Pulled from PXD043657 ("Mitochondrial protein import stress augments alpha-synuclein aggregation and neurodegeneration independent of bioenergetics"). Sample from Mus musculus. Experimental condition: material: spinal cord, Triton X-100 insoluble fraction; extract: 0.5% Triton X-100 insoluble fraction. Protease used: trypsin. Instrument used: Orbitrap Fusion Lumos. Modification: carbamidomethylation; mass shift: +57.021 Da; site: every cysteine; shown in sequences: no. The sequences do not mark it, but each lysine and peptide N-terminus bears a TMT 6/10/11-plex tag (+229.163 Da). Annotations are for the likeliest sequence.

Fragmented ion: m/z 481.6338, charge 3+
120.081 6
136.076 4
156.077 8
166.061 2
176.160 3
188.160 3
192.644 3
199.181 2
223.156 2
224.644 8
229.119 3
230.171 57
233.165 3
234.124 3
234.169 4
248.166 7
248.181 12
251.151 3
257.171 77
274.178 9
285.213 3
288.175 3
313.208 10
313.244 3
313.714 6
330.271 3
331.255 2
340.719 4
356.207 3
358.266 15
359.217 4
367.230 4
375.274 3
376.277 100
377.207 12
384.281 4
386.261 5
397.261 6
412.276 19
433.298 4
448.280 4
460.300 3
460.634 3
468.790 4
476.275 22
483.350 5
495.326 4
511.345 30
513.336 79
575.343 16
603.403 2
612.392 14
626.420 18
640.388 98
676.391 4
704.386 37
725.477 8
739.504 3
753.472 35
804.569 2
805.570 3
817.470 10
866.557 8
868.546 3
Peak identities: 376.28 (y1), 513.34 (y2), 257.17 (y2++), 626.42 (y3), 313.71 (y3++), 739.50 (y4), 868.55 (y5), 377.21 (b1), 476.28 (b2), 575.34 (b3), 704.39 (b4), 817.47 (b5), 358.27 (y1-H2O), 495.33 (y2-H2O), 412.28 (b2-CH4SO), 511.35 (b3-CH4SO), 640.39 (b4-CH4SO), 753.47 (b5-CH4SO), 866.56 (b6-CH4SO), 448.28 (a2), 676.39 (a4), 460.30 (precursor-CH4SO+++), 223.16 (int LH-CO), 229.12 (int VE), 251.15 (int LH), 230.17 (intact tag), 460.63 (precursor-CH4SO+++ isotope)
Matches:
#1 M[Oxidation]VVELLHK, probability 0.99
Formula: C60[13C]8H117N13[15N]2O16S | Share of listed intensity explained: 79% | Backbone bonds with an ion: 7 of 7 | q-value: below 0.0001 | From protein: Ankyrin-1 (Ank1, Q02357) | Neutral mass: 1441.880 Da | Residues the ladder does not order: none